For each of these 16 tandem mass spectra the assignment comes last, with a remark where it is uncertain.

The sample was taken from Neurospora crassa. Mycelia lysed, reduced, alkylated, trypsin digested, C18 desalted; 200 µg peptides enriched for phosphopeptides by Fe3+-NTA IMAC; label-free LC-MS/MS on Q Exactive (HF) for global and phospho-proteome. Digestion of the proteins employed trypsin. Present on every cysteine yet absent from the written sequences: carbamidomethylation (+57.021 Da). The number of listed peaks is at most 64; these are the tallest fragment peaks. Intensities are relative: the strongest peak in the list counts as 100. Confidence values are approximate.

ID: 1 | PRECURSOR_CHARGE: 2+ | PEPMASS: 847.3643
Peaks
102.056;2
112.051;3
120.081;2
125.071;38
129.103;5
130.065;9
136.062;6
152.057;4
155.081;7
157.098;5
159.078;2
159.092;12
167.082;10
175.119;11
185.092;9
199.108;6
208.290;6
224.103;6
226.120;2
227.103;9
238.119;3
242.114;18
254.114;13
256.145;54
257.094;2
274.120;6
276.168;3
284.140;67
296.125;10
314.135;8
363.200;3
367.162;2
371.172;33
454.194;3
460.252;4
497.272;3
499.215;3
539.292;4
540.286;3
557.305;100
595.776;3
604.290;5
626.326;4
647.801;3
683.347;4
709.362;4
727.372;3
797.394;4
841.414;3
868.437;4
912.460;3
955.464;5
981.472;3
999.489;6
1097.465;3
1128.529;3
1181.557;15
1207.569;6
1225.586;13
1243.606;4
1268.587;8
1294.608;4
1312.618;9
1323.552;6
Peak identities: y(1) (175.119); y(2) (276.168); y(3) (363.200); y(4) (460.252); y(5) (557.305); y(10) (1097.465); y(12) (1323.552); b(2) (284.140); b(3) (371.172); y(5)-H2O (539.292); y(6)-H3PO4 (626.326); y(7)-H3PO4 (727.372); y(8)-H3PO4 (841.414); y(9)-H3PO4 (912.460); y(10)-H3PO4 (999.489); y(11)-H3PO4 (1128.529); y(12)-H3PO4 (1225.586); y(13)-H3PO4 (1312.618); a(2) (256.145); SP-CO internal (157.098); SA internal (159.078); SP-H2O internal (167.082); SP internal (185.092); PE-CO internal (199.108); PE internal (227.103); WS internal (274.120); SPE-H2O internal (296.125); SPE internal (314.135); PESAN internal (499.215); imm E (102.056); imm W (159.092)
Hits: {"PWSPESANTS(ph)PPSTR": "95%"}
Mods: phosphorylation on S10
Error: -0.3 ppm
Intensity explained: 67%
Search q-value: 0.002
Source protein: UDP-glucose 6-dehydrogenase (NCU08228, Q7S3L5)
Residues: 57-71
Specificity: one end was not made by the enzyme

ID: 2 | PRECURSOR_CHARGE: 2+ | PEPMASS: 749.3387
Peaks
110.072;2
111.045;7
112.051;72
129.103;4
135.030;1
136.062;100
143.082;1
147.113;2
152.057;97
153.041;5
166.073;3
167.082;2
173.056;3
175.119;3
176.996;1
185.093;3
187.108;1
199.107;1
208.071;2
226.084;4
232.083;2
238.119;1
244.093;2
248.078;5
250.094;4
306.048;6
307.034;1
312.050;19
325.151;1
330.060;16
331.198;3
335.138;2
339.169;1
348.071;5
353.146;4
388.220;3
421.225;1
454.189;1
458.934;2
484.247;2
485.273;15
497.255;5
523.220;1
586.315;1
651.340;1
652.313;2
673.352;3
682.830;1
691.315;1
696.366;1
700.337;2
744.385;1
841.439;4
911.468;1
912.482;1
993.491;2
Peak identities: y(1) (147.113); y(3) (331.198); y(4) (388.220); y(5) (485.273); y(6) (586.315); y(7) (673.352); y(8) (744.385); y(9) (841.439); y(9)++ (421.225); y(1)-H2O (129.103)
Hits: {"QASTTS(ph)PASTPGPSK at M+1": "35%", "QASTT(ph)SPASTPGPSK at M+1": "30%", "QAST(ph)TSPASTPGPSK at M+1": "15%", "QAS(ph)TTSPASTPGPSK at M+1": "5%"}
Positional isomers that this scan does not fully resolve.
Source protein: Proteophosphoglycan 5 (NCU06223, Q7SBT2)
Residues: 190-204

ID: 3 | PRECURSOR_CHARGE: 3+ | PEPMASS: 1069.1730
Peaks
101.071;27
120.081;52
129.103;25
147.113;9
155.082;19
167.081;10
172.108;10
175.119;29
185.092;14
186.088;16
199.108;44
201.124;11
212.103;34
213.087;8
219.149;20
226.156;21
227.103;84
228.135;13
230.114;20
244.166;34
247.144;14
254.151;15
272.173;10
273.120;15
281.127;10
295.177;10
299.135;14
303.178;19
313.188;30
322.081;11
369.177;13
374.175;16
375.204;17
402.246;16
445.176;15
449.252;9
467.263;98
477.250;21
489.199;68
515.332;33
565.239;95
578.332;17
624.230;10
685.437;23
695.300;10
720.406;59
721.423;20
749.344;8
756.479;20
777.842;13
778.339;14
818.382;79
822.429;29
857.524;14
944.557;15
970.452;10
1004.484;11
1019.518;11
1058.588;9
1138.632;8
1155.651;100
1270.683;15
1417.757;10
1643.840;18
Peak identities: y(1) (147.113); y(2) (244.166); y(5) (565.239); y(8) (818.382); y(10) (1004.484); b(2) (247.144); b(3) (375.204); b(7) (749.344); y(1)-H2O (129.103); y(2)-H2O (226.156); y(3)-H3PO4 (313.188); y(5)-H3PO4 (467.263); y(8)-H3PO4 (720.406); a(2) (219.149); AAS-H2O internal (212.103); AAS internal (230.114); VPG internal (254.151); GQS internal (273.120); PGS(ph) internal (322.081); imm Q (101.071); imm F (120.081)
Hits: {"FVQTSDAFGQTFASLGQSGQAASVPGVPGS(ph)PK at M+2": "80%"}

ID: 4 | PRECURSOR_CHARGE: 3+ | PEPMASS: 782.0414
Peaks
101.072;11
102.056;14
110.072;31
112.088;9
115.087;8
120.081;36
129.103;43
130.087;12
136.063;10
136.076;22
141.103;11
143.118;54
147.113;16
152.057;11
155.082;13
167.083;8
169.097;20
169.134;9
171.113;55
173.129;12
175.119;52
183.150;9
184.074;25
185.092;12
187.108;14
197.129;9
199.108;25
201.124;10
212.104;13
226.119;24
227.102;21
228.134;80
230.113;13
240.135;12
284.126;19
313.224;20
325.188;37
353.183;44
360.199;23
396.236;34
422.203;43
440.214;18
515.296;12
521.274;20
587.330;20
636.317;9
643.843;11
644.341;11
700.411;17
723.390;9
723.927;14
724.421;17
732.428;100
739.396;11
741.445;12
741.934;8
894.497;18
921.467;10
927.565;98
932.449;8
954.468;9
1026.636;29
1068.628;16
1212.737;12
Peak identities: y(1) (175.119); y(4) (360.199); y(6) (587.330); y(7) (700.411); y(9) (894.497); b(2) (171.113); b(3) (228.134); a(2) (143.118); PEG internal (284.126); imm E (102.056); imm H (110.072); imm R-NH3 (112.088)
Hits: {"AVGLPEGLM(ox)GNS(ph)EVGHLNIGAGR": "85%"}
Mods: oxidation on M9 and phosphorylation on S12
Error: -0.8 ppm
Intensity explained: 27%
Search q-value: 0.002
Source protein: 2,3-bisphosphoglycerate-independent phosphoglycerate mutase (emp-6, Q7S5B2)
Residues: 56-78
Specificity: one end was not made by the enzyme

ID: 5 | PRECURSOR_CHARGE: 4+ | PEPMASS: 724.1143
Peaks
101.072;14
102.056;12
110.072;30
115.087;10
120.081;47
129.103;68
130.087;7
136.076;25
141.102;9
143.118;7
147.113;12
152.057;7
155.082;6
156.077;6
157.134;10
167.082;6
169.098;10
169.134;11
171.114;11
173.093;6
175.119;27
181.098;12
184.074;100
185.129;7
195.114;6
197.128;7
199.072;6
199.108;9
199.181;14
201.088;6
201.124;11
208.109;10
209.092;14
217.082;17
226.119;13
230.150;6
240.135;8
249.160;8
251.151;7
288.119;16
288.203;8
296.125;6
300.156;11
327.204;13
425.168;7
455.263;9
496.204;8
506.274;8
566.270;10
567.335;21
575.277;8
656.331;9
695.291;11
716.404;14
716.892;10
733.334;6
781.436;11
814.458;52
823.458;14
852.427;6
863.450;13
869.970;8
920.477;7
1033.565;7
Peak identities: y(1) (175.119); y(7) (781.436); y(10)++ (567.335); y(15)++ (863.450); b(2) (226.119); y(13)-H3PO4++ (716.404); y(15)-H3PO4++ (814.458); b(2)-H2O (208.109); b(2)-NH3 (209.092); b(3)-NH3 (296.125); b(4)-NH3 (425.168); b(5)-NH3 (496.204); b(11)-H2O++ (575.277); a(1) (101.072); SEA internal (288.119); PTK internal (327.204); PTKQ internal (455.263); PALSH internal (506.274); imm E (102.056); imm H (110.072)
Hits: {"QPSEAAEPTKQPVTQS(ph)PVRPALSHTR at M+1": "45%", "QPSEAAEPTKQPVT(ph)QSPVRPALSHTR at M+1": "10%"}
Positional isomers that this scan does not fully resolve.

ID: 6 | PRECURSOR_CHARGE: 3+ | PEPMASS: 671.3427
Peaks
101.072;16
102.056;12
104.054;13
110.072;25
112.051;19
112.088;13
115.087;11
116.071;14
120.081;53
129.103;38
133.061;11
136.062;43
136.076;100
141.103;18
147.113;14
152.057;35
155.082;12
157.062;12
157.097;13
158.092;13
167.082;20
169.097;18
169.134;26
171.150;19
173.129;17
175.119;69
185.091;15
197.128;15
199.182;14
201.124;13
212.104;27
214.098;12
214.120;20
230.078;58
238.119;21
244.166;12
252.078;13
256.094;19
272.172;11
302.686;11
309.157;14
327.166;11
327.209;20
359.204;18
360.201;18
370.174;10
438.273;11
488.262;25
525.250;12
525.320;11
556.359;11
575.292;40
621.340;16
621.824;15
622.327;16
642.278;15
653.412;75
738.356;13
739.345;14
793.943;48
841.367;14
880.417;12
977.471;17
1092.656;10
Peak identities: y(1) (147.113); y(2) (244.166); y(5) (556.359); y(6) (653.412); y(6)++ (327.209); y(11) (1092.656); y(1)-H2O (129.103); b(3)-H2O (256.094); a(1) (102.056); imm R-NH3 (112.088)
Hits: {"EGSVPNS(ph)PAPSAALPVGRPK at M+1": "30%", "EGS(ph)VPNSPAPSAALPVGRPK at M+1": "25%"}
Positional isomers that this scan does not fully resolve.

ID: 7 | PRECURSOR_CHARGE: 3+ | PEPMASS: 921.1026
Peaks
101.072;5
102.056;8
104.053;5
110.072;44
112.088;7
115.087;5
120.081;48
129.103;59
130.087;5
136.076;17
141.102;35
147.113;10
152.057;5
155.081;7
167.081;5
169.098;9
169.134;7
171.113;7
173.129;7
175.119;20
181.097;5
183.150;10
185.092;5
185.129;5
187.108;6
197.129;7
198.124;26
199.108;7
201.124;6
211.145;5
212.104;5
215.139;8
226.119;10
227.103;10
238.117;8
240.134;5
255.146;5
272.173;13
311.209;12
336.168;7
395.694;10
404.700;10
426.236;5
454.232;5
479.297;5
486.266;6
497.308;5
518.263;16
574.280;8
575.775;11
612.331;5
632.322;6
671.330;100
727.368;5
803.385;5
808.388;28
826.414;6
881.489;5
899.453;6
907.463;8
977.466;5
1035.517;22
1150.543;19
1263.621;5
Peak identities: y(1) (175.119); y(2) (272.173); y(5) (574.280); y(6) (671.330); y(6)++ (336.168); y(7) (808.388); y(7)++ (404.700); y(8) (907.463); y(8)++ (454.232); y(10) (1035.517); y(10)++ (518.263); y(11) (1150.543); y(11)++ (575.775); y(12) (1263.621); y(12)++ (632.322); b(2) (187.108); b(18)++ (977.466); y(2)-NH3 (255.146); b(2)-H2O (169.098); b(5)-H2O (497.308); b(6)-H2O (612.331); PG internal (155.081); AV internal (171.113); NP internal (212.104); imm E (102.056); imm M (104.053); imm H (110.072); imm R-NH3 (112.088)
Hits: {"VSSKIDVS(ph)DKTEELN(deam)GAVHPGMNPR": "90%"}
Mods: phosphorylation on S8 and deamidation on N15
Error: +2.5 ppm
Intensity explained: 50%
Source protein: BTB domain-containing protein (NCU08847, V5INL1)
Residues: 557-581

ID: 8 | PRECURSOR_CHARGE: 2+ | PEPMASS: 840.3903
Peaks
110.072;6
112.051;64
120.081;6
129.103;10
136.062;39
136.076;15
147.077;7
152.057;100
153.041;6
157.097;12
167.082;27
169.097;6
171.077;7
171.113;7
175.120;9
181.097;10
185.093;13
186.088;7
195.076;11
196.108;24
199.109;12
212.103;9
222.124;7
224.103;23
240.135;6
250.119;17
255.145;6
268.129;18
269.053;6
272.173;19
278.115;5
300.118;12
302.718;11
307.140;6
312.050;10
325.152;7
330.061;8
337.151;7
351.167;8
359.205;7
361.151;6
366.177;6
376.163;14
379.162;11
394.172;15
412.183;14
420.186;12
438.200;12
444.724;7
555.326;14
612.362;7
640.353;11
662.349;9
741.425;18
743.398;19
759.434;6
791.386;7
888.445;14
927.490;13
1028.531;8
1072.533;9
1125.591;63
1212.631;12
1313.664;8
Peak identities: y(2) (307.140); y(3) (394.172); b(8) (743.398); y(1)-H2O (129.103); y(3)-H2O (376.163); b(3)-H2O (212.103); imm Y (136.076)
Hits: {"SAAASEILS(ph)YVISCK at M+1": "15%", "S(ph)AAASEILSYVISCK at M+1": "5%", "PSGHNLEMDSTPAAPR": "5%"}

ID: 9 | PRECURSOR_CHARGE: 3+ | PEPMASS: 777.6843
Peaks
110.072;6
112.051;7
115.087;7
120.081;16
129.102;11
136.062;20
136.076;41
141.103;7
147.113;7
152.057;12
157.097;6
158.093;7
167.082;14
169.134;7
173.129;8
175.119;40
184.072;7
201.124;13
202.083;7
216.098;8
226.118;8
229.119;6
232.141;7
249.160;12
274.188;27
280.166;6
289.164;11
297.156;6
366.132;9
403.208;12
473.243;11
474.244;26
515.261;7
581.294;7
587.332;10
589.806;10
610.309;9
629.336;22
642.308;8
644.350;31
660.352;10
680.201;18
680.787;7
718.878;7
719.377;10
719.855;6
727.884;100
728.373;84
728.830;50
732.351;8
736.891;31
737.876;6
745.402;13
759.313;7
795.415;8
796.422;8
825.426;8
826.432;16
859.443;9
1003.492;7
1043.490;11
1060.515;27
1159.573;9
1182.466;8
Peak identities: y(1) (175.119); y(2) (289.164); y(3) (403.208); y(4) (474.244); y(5) (587.332); y(6) (644.350); y(7) (745.402); y(8) (859.443); y(10) (1003.492); y(11) (1060.515); y(12) (1159.573); b(3) (366.132); y(1)-NH3 (158.093); y(7)-NH3 (728.373); y(11)-NH3 (1043.490); GGS-H2O internal (184.072); GGS internal (202.083); imm Y (136.076)
Hits: {"YSDLNS(ph)NPSLVGGSNTGLANNR at M+1": "45%", "YSDLNSNPS(ph)LVGGSNTGLANNR at M+1": "45%"}
Positional isomers that this scan does not fully resolve.
Source protein: CSI2 protein (NCU04160, Q1K7K2)
Residues: 177-198

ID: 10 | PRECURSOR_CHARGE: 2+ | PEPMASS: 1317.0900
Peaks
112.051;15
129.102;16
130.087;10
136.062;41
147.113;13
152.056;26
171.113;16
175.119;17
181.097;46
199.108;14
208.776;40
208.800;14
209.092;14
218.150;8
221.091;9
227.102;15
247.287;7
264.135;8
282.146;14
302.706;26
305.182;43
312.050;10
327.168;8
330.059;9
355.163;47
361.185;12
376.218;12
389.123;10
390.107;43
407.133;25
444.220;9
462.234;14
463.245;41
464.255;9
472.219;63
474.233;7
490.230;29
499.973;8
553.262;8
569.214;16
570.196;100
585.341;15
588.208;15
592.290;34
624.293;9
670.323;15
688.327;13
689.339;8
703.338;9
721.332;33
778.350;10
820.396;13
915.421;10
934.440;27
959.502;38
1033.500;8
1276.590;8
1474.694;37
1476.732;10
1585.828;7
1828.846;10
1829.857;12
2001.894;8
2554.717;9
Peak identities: y(1) (147.113); y(2) (218.150); y(3) (305.182); y(4) (376.218); y(5) (463.245); y(6) (592.290); y(7) (721.332); y(8) (820.396); y(9) (934.440); y(10) (1033.500); y(12) (1276.590); y(13)++ (689.339); y(14) (1474.694); y(17) (1828.846); b(3) (407.133); y(1)-H2O (129.102); y(1)-NH3 (130.087); y(7)-H2O (703.338); b(2)-NH3 (209.092); b(3)-H2O (389.123); b(3)-NH3 (390.107); b(5)-NH3 (588.208); PTPEQ internal (553.262); y(17) iso1 (1829.857)
Hits: {"QPT(ph)PTPTPEQPTNEVNVEESASAK at M+2": "40%", "QPTPT(ph)PTPEQPTNEVNVEESASAK at M+2": "25%", "QPTPTPT(ph)PEQ(deam)PTNEVNVEESASAK at M+1": "20%", "Q(deam)PTPTPT(ph)PEQPTNEVNVEESASAK at M+1": "5%"}
Source protein: tRNA pseudouridine(55) synthase (NCU04153, Q1K7K6)
Residues: 458-481

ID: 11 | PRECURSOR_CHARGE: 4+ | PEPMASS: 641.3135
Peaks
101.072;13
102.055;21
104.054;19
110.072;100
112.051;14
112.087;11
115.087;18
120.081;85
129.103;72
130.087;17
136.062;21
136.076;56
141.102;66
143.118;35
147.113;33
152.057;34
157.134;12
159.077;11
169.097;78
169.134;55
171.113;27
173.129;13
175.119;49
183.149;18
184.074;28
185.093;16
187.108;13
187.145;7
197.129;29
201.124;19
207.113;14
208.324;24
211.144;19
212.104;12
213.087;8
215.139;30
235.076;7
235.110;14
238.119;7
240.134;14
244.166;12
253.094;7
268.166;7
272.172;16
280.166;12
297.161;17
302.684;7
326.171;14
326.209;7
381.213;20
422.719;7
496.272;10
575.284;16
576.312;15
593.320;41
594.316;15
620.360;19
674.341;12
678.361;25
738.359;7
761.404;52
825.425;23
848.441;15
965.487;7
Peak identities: y(1) (175.119); y(4) (496.272); y(5) (593.320); y(5)++ (297.161); y(7) (761.404); y(7)++ (381.213); y(8) (848.441); b(2) (169.097); b(3) (268.166); b(11)-H2O++ (576.312); a(2) (141.102); PAA internal (240.134); imm H (110.072); imm R-NH3 (112.087)
Hits: {"APVSAS(ph)PLLPRS(ph)PAAHSPAPPHSR at M+2": "50%", "APVS(ph)AS(ph)PLLPRSPAAHSPAPPHSR at M+2": "20%", "APVS(ph)ASPLLPRS(ph)PAAHSPAPPHSR at M+2": "10%"}
Positional isomers that this scan does not fully resolve.

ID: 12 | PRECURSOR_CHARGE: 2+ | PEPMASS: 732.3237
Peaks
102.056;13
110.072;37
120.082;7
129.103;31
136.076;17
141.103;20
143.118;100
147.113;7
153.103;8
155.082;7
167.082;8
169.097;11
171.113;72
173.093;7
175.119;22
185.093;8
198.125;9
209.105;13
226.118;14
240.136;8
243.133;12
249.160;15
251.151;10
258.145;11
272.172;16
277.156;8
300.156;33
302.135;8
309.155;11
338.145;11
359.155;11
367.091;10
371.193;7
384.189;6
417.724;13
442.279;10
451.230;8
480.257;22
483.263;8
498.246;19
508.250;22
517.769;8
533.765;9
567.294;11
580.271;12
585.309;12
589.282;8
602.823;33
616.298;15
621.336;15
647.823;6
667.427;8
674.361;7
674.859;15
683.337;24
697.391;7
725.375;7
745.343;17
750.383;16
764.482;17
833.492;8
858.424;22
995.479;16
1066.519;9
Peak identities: b(2) (171.113); b(3) (300.156); b(4) (371.193); b(5) (508.250); b(6) (621.336); b(7) (750.383); y(3)-H3PO4 (302.135); y(4)-H3PO4 (359.155); y(6)-H3PO4 (616.298); y(7)-H3PO4 (745.343); y(8)-H3PO4 (858.424); y(9)-H3PO4 (995.479); y(9)-H3PO4++ (498.246); y(10)-H3PO4 (1066.519); y(10)-H3PO4++ (533.765); y(12)-H3PO4++ (647.823); b(2)-H2O (153.103); a(2) (143.118); a(5) (480.257); p-H3PO4++ (683.337); AH internal (209.105); EK-H2O internal (240.136); LE internal (243.133); HL internal (251.151); EK internal (258.145); EAH internal (338.145); EAHL internal (451.230); imm E (102.056); imm H (110.072)
Hits: {"AVEAHLEKEGS(ph)VD": "99%"}
Mods: phosphorylation on S11
Error: -0.9 ppm
Intensity explained: 58%
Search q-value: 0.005
Source protein: H/ACA ribonucleoprotein complex subunit 2 (NCU08951, Q1K6L4)
Residues: 50-62
Specificity: one end was not made by the enzyme

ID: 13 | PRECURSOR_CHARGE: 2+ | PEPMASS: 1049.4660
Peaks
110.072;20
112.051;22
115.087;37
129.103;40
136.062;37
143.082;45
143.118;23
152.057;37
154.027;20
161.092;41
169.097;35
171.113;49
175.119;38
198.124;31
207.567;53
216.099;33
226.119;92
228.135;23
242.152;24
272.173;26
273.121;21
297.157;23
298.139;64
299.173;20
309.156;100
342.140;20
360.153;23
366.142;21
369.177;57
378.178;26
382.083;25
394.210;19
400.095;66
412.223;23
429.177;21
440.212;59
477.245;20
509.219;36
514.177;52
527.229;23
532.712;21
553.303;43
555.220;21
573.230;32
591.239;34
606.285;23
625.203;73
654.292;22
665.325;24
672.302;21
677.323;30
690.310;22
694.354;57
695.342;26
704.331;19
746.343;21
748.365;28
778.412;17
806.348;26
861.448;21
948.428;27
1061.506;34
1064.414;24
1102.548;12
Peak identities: y(2) (161.092); b(3) (400.095); b(5) (625.203); b(10) (1064.414); y(2)-H2O (143.082); b(3)-H2O (382.083); b(5)-H3PO4 (527.229)
Hits: {"MST(ph)PQPAEAAIGSSSGSGAVAAA": "45%", "MS(ph)TPQPAEAAIGSSSGSGAVAAA": "15%"}
Positional isomers that this scan does not fully resolve.

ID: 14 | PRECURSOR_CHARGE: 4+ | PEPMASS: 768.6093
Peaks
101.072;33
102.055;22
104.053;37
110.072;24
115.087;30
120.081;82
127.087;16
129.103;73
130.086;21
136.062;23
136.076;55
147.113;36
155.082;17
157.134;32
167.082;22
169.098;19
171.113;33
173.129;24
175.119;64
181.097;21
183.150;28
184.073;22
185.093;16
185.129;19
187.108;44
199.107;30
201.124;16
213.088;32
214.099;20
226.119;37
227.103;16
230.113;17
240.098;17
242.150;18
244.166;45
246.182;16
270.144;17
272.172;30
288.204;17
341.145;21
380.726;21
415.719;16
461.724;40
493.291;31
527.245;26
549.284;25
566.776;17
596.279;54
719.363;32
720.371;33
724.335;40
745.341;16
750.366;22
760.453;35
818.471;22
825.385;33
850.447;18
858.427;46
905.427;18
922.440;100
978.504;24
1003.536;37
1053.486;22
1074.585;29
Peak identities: y(1) (175.119); y(5) (596.279); y(6) (724.335); y(7) (825.385); y(8) (922.440); y(8)++ (461.724); y(9) (1053.486); y(9)++ (527.245); b(2) (155.082); b(7) (745.341); b(8) (858.427); b(5)-H3PO4 (493.291); b(8)-H3PO4 (760.453); b(8)-H3PO4++ (380.726); a(2) (127.087); imm Q (101.072); imm M (104.053); imm Y (136.076)
Hits: {"GPLRS(ph)PGLPDTNVKQS(ph)PIMPTQGYSNR at M+1": "70%", "GPLRS(ph)PGLPDT(ph)NVKQSPIMPTQGYSNR at M+1": "15%"}
Positional isomers that this scan does not fully resolve.
Source protein: Uncharacterized protein (NCU05575, Q7S6Y8)
Residues: 957-983

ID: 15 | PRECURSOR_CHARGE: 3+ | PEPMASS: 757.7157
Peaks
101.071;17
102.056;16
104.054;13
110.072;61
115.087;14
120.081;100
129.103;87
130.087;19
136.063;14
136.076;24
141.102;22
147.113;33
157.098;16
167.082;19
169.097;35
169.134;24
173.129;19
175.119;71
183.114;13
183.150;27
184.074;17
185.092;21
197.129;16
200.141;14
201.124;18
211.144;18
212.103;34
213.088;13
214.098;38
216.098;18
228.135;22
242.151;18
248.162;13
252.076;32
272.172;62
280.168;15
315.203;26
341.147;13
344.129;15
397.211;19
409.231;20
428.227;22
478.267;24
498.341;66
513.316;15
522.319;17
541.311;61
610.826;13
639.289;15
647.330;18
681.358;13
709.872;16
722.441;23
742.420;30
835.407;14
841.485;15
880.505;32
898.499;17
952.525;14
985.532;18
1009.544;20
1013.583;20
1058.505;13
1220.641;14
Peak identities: y(1) (175.119); y(2) (272.172); y(3) (409.231); y(4) (522.319); y(6) (722.441); y(8) (880.505); y(9) (1009.544); y(11) (1220.641); y(11)++ (610.826); b(5) (639.289); b(7) (835.407); b(4)-H3PO4 (428.227); b(5)-H3PO4 (541.311); b(9)-H3PO4 (952.525); PNE internal (341.147); imm E (102.056); imm H (110.072)
Hits: {"RSTT(ph)LPVTNPNEGTSLLHPR at M+1": "40%", "RS(ph)TTLPVTNPNEGTSLLHPR at M+1": "30%", "RST(ph)TLPVTNPNEGTSLLHPR at M+1": "25%"}
Positional isomers that this scan does not fully resolve.
Source protein: Proteasome activator subunit 3/P28 gamma (NCU07447, Q7SF08)
Residues: 449-468

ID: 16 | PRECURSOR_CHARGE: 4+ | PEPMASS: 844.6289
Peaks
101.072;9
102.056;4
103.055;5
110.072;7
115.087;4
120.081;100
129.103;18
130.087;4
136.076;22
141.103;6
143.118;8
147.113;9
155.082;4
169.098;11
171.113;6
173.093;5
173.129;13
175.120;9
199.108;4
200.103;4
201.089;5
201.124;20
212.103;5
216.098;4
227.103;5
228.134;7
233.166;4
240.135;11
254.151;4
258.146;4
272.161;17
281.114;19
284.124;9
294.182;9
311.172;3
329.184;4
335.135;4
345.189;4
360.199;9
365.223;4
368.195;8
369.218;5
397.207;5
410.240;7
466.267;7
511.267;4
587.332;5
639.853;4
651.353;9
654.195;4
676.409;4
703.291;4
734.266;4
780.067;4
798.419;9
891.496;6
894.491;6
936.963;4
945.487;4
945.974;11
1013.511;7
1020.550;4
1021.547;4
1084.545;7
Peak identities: y(1) (147.113); y(2) (294.182); y(3) (365.223); y(4) (466.267); y(6) (651.353); y(7) (798.419); y(9) (1013.511); y(10) (1084.545); b(2) (169.098); b(6) (654.195); y(1)-H2O (129.103); y(1)-NH3 (130.087); y(18)-NH3++ (945.487); b(7)-H3PO4 (703.291); a(2) (141.103); PAA internal (240.135); LAS-H2O internal (254.151); LAS internal (272.161); DPA internal (284.124); YGN internal (335.135); PAAQ internal (368.195); imm Q (101.072); imm F (120.081); imm Y (136.076)
Hits: {"APS(ph)GNM(ox)FGQYGNFINDPAAQLASQFGQTAFK at M+2": "40%", "APS(ph)GNM(ox)FGQYGNFIN(deam)DPAAQLASQFGQTAFK at M+1": "20%", "APS(ph)GNM(ox)FGQYGN(deam)FINDPAAQLASQFGQTAFK at M+1": "10%", "APSGNM(ox)FGQY(ph)GNFINDPAAQLASQFGQTAFK at M+2": "5%"}